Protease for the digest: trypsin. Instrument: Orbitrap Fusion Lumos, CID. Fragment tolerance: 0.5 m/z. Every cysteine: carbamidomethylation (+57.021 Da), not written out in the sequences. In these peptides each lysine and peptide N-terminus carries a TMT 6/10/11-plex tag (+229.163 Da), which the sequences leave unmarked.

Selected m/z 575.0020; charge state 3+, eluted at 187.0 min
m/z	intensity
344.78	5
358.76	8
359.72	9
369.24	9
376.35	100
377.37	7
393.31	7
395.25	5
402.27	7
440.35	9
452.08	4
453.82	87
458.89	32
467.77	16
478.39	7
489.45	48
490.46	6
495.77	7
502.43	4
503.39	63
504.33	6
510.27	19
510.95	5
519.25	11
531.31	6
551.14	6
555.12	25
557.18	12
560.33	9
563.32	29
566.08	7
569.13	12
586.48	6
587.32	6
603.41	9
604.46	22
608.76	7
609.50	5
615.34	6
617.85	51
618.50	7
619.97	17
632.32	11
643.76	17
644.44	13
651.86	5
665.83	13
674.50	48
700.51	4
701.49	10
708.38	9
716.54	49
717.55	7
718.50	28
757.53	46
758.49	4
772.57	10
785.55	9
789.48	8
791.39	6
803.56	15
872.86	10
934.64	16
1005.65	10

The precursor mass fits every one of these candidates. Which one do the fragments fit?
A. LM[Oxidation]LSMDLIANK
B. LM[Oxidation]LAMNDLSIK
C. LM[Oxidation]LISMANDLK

Candidate C. Series b and y, matched ions: 7 for A, 9 for B and 15 for C.

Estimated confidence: very high, 99%
Peak annotations: 376.35 -> y1 | 489.45 -> y2 | 604.46 -> y3 | 718.50 -> y4 | 789.48 -> y5 | 395.25 -> y5^2 | 603.41 -> b3 | 716.54 -> b4 | 803.56 -> b5 | 402.27 -> b5^2 | 934.64 -> b6 | 467.77 -> b6^2 | 1005.65 -> b7 | 503.39 -> b7^2 | 560.33 -> b8^2 | 674.50 -> b10^2 | 586.48 -> y3-H2O | 700.51 -> y4-H2O | 701.49 -> y4-NH3 | 785.55 -> b5-H2O | 393.31 -> b5-H2O^2 | 458.89 -> b6-H2O^2 | 617.85 -> b9^2 or y9^2 | 569.13 -> p-H2O^3 | 377.37 -> y1 iso1 | 717.55 -> b4 iso1